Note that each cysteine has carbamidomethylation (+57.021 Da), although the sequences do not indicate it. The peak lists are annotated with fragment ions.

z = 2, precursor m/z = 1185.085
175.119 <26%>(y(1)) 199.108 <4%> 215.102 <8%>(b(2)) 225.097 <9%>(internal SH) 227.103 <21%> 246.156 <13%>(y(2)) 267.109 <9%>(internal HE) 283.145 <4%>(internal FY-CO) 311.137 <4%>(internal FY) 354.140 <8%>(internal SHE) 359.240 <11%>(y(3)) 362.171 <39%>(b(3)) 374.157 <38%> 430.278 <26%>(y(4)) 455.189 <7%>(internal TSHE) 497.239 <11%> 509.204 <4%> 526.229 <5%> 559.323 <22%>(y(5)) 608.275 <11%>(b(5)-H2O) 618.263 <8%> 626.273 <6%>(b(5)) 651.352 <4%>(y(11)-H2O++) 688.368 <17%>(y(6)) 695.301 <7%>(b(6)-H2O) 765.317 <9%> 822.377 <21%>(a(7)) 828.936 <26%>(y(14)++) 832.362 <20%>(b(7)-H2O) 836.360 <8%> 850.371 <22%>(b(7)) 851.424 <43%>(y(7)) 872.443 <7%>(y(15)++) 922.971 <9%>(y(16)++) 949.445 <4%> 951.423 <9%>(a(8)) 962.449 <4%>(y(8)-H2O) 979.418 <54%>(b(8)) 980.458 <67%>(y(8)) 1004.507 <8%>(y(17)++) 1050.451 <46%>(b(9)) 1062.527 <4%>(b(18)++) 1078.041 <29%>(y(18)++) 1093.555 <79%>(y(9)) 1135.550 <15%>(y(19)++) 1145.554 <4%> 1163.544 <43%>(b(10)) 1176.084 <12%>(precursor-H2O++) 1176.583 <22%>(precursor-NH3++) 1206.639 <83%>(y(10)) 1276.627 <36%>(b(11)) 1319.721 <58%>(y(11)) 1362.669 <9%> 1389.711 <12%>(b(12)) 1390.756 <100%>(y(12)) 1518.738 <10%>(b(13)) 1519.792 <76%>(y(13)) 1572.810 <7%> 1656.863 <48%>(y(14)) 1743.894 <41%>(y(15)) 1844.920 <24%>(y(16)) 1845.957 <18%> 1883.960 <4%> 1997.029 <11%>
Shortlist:
  VDFYTSHEALLLEYEEALAR - 0.99
Mods: none
Formula: C108H161N25O35
Cleavages seen: 19 of 19
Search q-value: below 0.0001
Protein's organism: Paracoccus denitrificans
Neutral mass: 2368.155 Da
Order not shown by the fragments: none

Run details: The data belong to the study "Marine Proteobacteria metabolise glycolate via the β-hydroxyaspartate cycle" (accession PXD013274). Sample from Paracoccus denitrificans PD1222. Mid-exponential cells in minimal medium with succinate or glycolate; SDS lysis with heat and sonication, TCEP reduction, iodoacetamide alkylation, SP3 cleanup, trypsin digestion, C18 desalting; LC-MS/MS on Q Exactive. Recorded for this sample: strain: PD1222; material: cells; time: mid-exponential phase; extract: SDS lysate, tryptic peptides (SP3). Digestion enzyme: trypsin. Data were collected on Q Exactive.